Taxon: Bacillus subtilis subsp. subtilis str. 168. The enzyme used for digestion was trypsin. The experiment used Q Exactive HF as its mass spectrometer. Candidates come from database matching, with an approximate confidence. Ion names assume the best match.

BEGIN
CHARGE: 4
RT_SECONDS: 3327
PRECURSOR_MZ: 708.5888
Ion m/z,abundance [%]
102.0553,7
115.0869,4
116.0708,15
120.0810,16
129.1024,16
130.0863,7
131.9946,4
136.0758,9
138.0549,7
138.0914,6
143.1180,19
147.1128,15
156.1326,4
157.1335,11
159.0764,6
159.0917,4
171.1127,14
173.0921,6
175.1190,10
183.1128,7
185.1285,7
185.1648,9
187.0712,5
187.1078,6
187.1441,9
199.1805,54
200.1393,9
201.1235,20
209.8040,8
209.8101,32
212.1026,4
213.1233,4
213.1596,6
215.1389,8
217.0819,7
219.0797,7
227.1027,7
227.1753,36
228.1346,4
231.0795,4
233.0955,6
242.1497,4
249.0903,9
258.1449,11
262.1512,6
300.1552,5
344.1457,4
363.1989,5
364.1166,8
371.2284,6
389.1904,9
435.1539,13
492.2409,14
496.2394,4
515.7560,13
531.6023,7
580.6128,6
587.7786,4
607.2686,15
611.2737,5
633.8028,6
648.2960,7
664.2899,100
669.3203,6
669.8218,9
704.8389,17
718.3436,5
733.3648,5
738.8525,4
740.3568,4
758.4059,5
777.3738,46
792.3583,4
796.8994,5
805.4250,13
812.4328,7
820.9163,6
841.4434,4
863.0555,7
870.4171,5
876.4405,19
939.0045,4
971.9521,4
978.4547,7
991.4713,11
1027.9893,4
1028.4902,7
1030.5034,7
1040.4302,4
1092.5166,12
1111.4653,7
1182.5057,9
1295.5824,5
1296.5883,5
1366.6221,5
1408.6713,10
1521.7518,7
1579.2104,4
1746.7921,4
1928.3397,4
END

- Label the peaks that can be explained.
  y1 +R = 175.1190, y2 +S = 262.1512, y3 +T = 363.1989, y4 +E = 492.2409, y5 +D = 607.2686, y6 +G = 664.2899, y7 +I = 777.3738, y7^2 = 389.1904, y8 +V = 876.4405, y9 +D = 991.4713, y9^2 = 496.2394, y10 +T = 1092.5166, b2 +IL = 227.1753, b12^2 = 633.8028, b13^2 +A = 669.3203, b14 +A = 1408.6713, b14^2 = 704.8389, b15 +L = 1521.7518, b16^2 +A = 796.8994, b17^2 +M[Oxidation] = 870.4171, b19^2 +TD = 978.4547, b20^2 +V = 1027.9893, y11-H2O^2 = 611.2737, y14-H2O^2 = 738.8525, a2 = 199.1805, int IG-CO = 143.1180, int AL-CO = 157.1335, int DA-CO = 159.0764, int IG = 171.1127, int LS-H2O = 183.1128, int AL = 185.1285, int VI-CO = 185.1648, int DA = 187.0712, int VS = 187.1078, int LS = 201.1235, int VI = 213.1596, int TD = 217.0819, int AM[Oxidation] = 219.0797, int M[Oxidation]T-H2O = 231.0795, int M[Oxidation]T = 249.0903, int M[Oxidation]TD = 364.1166, int AM[Oxidation]TD = 435.1539, imm. E = 102.0553, b13^2+i = 669.8218, b20^2+i = 1028.4902

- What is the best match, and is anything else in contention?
    ILSDVGHVSNEDAALAM[Oxidation]TDVIGDETSR - firm, 99%

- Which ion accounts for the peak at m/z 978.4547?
  That peak, m/z 978.4547, is b19^2: the first 19 residues (ILSDVGHVSNEDAALAMTD), charge 2+.